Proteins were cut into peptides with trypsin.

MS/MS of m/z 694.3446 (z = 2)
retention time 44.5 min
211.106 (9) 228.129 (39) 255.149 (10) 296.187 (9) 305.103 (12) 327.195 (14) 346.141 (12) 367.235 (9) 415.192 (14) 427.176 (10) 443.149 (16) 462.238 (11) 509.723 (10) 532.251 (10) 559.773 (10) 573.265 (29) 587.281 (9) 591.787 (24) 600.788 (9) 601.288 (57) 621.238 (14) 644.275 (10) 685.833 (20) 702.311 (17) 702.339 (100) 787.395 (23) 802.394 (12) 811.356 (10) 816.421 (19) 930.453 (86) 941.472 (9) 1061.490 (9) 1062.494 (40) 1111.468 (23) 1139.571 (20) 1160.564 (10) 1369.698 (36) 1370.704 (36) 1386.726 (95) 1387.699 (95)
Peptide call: INVMDITPAEER, 99%
Mods: none | Molecular formula: C58H98N16O21S | Monoisotopic mass: 1386.6813 Da | Precursor mass error: -4.8 ppm | Intensity explained: 37% | Cleavages seen: 6 of 11
Marked peaks:
m/z 211.106: b2-NH3+
m/z 346.141: internal-VMD
m/z 415.192: y3-H2O+
m/z 573.265: b5+
m/z 601.288: y5+
m/z 685.833: parent-NH3++
m/z 702.339: y6+
m/z 787.395: b7+
m/z 930.453: y8+
m/z 1061.490: y9+
m/z 1160.564: y10+